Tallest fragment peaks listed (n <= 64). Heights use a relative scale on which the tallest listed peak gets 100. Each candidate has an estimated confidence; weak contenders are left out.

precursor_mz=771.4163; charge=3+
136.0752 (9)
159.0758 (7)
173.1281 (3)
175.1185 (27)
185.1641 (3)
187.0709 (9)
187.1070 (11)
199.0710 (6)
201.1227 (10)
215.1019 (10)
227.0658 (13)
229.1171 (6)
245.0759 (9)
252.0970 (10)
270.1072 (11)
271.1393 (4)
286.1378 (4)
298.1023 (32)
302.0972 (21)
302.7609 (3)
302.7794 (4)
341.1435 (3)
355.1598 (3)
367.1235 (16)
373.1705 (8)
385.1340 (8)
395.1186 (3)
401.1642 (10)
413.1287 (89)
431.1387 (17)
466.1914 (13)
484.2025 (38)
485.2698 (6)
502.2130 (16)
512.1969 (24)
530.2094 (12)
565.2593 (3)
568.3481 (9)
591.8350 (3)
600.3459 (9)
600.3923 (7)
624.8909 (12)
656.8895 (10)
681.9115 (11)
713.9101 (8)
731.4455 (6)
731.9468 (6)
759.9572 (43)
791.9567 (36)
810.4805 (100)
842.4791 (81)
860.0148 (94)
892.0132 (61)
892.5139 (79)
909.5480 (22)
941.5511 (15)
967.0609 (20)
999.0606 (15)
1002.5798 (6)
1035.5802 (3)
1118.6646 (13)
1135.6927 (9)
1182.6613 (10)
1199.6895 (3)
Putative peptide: EDADVVTGVNLPM(ox)LIEVLGRR (high)
Modifications: oxidation on M13
Chemical formula: C99H170N28O33S
Calculated mass: 2311.2206 Da
Precursor error: +2.8 ppm
Share of listed intensity explained: 85%
Bonds covered: 11 of 20
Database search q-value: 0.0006
Order taken from the database: E1-D2, G8-V9, P12-E16, V17-R20
Assignments:
mz,ion
175.1185,y1
600.3923,y5
1199.6895,y10
600.3459,y10++
656.8895,y11++
713.9101,y12++
791.9567,y14++
842.4791,y15++
892.0132,y16++
941.5511,y17++
999.0606,y18++
245.0759,b2
431.1387,b4
530.2094,b5
1135.6927,y10-CH4SO
1182.6613,y10-NH3
568.3481,y10-CH4SO++
591.8350,y10-NH3++
624.8909,y11-CH4SO++
681.9115,y12-CH4SO++
759.9572,y14-CH4SO++
810.4805,y15-CH4SO++
860.0148,y16-CH4SO++
909.5480,y17-CH4SO++
967.0609,y18-CH4SO++
227.0658,b2-H2O
298.1023,b3-H2O
413.1287,b4-H2O
512.1969,b5-H2O
502.2130,a5
159.0758,internal TG
173.1281,internal VT-CO
187.0709,internal DA
187.1070,internal DV-CO
201.1227,internal VT
215.1019,internal DV
229.1171,internal EV
271.1393,internal GVN
286.1378,internal ADV
302.0972,internal DAD
401.1642,internal DADV
892.5139,y16++ iso1

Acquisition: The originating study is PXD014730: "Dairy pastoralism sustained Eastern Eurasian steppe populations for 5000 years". Experimental condition: organism: Homo sapiens (ancient); material: dental calculus; extract: demineralized, SP3 protein extraction. The proteins underwent trypsin digestion. The spectra were recorded on Q Exactive.